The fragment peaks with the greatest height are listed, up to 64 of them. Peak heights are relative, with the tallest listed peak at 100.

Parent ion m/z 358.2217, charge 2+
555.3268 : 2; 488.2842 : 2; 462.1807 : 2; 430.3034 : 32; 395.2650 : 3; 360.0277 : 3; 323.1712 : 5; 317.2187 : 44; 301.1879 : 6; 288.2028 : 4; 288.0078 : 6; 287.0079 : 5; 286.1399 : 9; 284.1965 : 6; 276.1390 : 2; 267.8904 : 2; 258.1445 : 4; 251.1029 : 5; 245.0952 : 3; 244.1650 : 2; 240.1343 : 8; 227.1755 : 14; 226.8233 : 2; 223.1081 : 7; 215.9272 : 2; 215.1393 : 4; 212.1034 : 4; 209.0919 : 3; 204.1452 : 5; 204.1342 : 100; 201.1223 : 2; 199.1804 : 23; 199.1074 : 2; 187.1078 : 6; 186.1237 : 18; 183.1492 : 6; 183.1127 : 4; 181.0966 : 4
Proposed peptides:
  DGLLLGK [80%]
Neutral mass: 714.429 Da
Peak assignments:
555.3268 : 2 unknown; 488.2842 : 2 unknown; 462.1807 : 2 unknown; 430.3034 : 32 y4; 395.2650 : 3 unknown; 360.0277 : 3 unknown; 323.1712 : 5 unknown; 317.2187 : 44 y3; 301.1879 : 6 unknown; 288.2028 : 4 unknown; 288.0078 : 6 unknown; 287.0079 : 5 unknown; 286.1399 : 9 b3; 284.1965 : 6 internal GLL; 276.1390 : 2 unknown; 267.8904 : 2 unknown; 258.1445 : 4 a3; 251.1029 : 5 unknown; 245.0952 : 3 unknown; 244.1650 : 2 unknown; 240.1343 : 8 unknown; 227.1755 : 14 internal LL; 226.8233 : 2 unknown; 223.1081 : 7 unknown; 215.9272 : 2 unknown; 215.1393 : 4 unknown; 212.1034 : 4 unknown; 209.0919 : 3 unknown; 204.1452 : 5 unknown; 204.1342 : 100 y2; 201.1223 : 2 unknown; 199.1804 : 23 internal LL-CO; 199.1074 : 2 unknown; 187.1078 : 6 y2-NH3; 186.1237 : 18 y2-H2O; 183.1492 : 6 unknown; 183.1127 : 4 unknown; 181.0966 : 4 unknown

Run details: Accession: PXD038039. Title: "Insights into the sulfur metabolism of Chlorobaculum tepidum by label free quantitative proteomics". Sample from Chlorobaculum tepidum TLS. Experimental condition: material: whole cell lysate; time: 20 hours post incubation. The sample was digested using trypsin. Fragmentation was done with HCD.